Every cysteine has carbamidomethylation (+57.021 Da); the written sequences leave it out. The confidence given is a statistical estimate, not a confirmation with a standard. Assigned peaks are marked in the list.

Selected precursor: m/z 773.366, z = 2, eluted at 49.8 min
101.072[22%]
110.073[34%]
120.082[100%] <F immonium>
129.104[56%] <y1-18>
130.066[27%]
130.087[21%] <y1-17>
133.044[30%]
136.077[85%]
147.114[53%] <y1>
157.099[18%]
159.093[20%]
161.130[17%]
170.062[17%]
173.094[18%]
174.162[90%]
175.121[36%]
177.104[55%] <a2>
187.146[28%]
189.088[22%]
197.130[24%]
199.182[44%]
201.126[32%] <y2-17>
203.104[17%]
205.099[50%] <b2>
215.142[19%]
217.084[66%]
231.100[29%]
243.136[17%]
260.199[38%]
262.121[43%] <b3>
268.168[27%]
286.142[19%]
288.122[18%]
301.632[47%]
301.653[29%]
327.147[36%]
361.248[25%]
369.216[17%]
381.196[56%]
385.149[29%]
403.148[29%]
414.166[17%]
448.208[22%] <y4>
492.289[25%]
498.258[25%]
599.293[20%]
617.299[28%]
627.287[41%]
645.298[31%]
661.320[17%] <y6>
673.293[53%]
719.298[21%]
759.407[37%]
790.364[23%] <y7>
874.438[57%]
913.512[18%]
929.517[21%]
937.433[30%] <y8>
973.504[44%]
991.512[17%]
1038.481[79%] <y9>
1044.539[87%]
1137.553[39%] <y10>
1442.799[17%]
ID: GFGFVTFENVDDAK
Confidence in the match: high
Runners-up: -
Chemical formula: C71H100N16O23
Intensity explained: 28%
Species: Xenopus laevis
Neutral mass: 1544.717 Da
Order not fixed by the main ion series: G1-F2, N9-V10, D11-A13

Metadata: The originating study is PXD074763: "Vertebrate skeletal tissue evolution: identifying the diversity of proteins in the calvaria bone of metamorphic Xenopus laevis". The sample was sourced from Xenopus laevis. Conditions of this sample: material: calvaria bone (frontoparietal); time: stage NF60 (metamorphic tadpole). enzyme=trypsin. Instrument: Q Exactive HF-X; fragmentation: HCD.